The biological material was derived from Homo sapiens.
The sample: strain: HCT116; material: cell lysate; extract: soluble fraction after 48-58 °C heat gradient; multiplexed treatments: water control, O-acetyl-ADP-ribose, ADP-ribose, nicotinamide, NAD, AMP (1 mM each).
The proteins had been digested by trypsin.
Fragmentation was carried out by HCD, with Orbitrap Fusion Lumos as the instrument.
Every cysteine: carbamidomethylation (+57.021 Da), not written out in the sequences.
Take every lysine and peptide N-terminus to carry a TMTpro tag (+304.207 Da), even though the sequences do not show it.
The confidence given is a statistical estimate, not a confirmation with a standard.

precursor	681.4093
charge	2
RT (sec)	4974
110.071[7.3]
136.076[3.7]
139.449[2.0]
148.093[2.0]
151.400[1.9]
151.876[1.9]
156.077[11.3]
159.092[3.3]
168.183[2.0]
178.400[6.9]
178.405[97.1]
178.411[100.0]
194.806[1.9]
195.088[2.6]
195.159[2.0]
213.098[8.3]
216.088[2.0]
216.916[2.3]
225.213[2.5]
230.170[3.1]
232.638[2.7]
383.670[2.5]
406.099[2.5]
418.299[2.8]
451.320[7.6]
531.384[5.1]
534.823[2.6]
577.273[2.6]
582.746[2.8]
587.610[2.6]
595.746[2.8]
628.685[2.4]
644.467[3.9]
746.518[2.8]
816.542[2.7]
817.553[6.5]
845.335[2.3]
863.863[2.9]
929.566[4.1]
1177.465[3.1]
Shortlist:
1. LLLTAIGYGH (moderate, 80%)
What each peak is:
imm H	110.071
imm Y	136.076
y1	156.077
y2-H2O	195.088
y2	213.098
b1	418.299
b2	531.384
b3	644.467